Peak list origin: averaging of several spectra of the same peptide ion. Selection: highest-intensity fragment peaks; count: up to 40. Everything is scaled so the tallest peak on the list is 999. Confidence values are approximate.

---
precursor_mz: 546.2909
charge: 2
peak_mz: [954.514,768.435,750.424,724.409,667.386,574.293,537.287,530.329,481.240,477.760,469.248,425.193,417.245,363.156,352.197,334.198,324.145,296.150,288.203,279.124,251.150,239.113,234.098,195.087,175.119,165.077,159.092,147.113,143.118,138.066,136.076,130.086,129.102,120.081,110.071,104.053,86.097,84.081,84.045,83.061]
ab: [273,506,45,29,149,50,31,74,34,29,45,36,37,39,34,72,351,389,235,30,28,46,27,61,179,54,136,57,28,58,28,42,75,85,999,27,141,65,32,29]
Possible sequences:
#1 HWTHLELR (99%)
Chemical formula: C50H74N16O12
Intensity explained: 83%
Bond coverage: 7 of 7
From protein: Uronate isomerase (uxaC, P0A8G3)
Protein positions: 102-109
Protein's organism: Escherichia coli
Order not fixed by the main ion series: none
Matched peaks: 175.119 = y1; 288.203 = y2; 417.245 = y3; 530.329 = y4; 667.386 = y5; 334.198 = y5 2+; 768.435 = y6; 954.514 = y7; 477.760 = y7 2+; 324.145 = b2; 425.193 = b3; 750.424 = y6-H2O; 469.248 = y7-NH3 2+; 296.150 = a2; 537.287 = prec-H2O 2+; 239.113 = int TH; 251.150 = int HL; 352.197 = int THL; 481.240 = int THLE; 84.045 = E-H2O immonium; 86.097 = L/I immonium; 110.071 = H immonium; 159.092 = W immonium

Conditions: Organism: Escherichia coli. The fragments were produced by HCD.